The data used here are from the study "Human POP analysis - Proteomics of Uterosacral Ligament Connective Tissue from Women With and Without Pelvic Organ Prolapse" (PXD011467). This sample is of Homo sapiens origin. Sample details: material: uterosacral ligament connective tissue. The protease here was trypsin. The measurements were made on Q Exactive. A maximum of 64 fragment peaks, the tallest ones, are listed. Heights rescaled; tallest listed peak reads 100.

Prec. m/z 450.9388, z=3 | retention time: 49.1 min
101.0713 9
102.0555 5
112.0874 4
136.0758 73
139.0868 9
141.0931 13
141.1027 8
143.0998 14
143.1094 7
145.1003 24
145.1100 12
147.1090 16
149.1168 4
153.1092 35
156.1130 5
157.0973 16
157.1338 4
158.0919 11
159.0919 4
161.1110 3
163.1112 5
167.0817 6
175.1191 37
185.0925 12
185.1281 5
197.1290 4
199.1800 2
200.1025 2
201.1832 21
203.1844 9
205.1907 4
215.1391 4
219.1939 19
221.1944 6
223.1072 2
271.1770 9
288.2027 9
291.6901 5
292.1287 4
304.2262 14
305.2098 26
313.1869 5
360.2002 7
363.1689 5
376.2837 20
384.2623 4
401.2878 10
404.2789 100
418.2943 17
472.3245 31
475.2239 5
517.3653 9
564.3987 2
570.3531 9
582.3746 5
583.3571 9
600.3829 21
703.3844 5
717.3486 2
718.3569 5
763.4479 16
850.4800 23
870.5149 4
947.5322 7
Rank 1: [+304.2054]-VPSYQALLR
Confidence: confident, 99%
Modifications: an iTRAQ 8-plex tag on the N-terminus | Chemical formula: C55[13C]7H103N16[15N]O16 | Theoretical neutral mass: 1349.7974 Da | Backbone bonds with an ion: 8 of 8 | From protein: Collagen alpha-1(VI) chain (COL6A1, P12109) | Species: Homo sapiens | Measured neutral mass: 1349.795 Da
Explained peaks:
b1	404.28
Imm-Y	136.08
y1	175.12
y4	472.32
y7	850.48
y5	600.38
a1	376.28
int. PS-CO	157.10
y6	763.45
int. PS	185.09
y1-NH3	158.09
y3	401.29
y2-NH3	271.18
y5-NH3	583.36
b3-H2O	570.35
Imm-Q	101.07
y2	288.20
y8	947.53
int. PS-H2O	167.08
int. QAL	313.19
int. AL	185.13
int. YQA	363.17
y3-NH3	384.26
int. AL-CO	157.13
int. YQ	292.13
Imm-R-NH3	112.09
int. QA	200.10